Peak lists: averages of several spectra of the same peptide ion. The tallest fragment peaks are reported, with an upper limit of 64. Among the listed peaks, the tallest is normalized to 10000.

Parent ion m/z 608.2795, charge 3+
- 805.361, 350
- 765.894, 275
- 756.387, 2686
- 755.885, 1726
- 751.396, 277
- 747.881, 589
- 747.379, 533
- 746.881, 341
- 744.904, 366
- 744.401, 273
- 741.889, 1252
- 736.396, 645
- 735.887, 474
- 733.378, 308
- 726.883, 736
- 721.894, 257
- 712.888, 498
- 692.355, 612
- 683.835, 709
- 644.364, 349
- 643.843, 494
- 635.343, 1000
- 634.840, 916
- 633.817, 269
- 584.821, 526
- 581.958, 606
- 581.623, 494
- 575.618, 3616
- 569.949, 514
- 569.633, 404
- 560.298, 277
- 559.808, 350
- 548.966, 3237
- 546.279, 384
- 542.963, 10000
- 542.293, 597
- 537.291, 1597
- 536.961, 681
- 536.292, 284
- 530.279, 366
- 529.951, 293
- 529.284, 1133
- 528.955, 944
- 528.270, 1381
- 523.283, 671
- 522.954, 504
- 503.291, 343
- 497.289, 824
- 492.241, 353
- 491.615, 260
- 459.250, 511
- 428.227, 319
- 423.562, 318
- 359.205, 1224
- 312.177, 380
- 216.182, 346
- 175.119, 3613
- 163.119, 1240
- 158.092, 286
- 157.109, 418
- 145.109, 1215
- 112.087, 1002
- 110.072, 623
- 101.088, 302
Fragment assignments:
y1 +R 175.119
y2 +H 312.177
y3 +F 459.250
b2 +(itraq4)-VD 359.205
y1-H2O 157.109
y1-NH3 158.092
y4-H3PO4 528.270
y7-H3PO4^2 536.292
y9-H3PO4^2 683.835
b3-H3PO4 428.227
b8-H3PO4^2 633.817
a1 216.182
p-H3PO4^3 575.618
immonium H 110.072
immonium R-NH3 112.087
intact tag 145.109
Proposed sequence: (itraq4)-VDS(ph)QK(itraq4)RDS(ph)FHR 0.99
Formula: C65[13C]6H117N23[15N]2O27P2
Bonds covered: 4 of 10
Source protein: Dedicator of cytokinesis protein 8 (Dock8, Q8C147)
Residues whose order the peaks leave open: V1-D2, S3-S8

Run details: The sample was prepared from Mus musculus. The spectra were recorded with HCD fragmentation.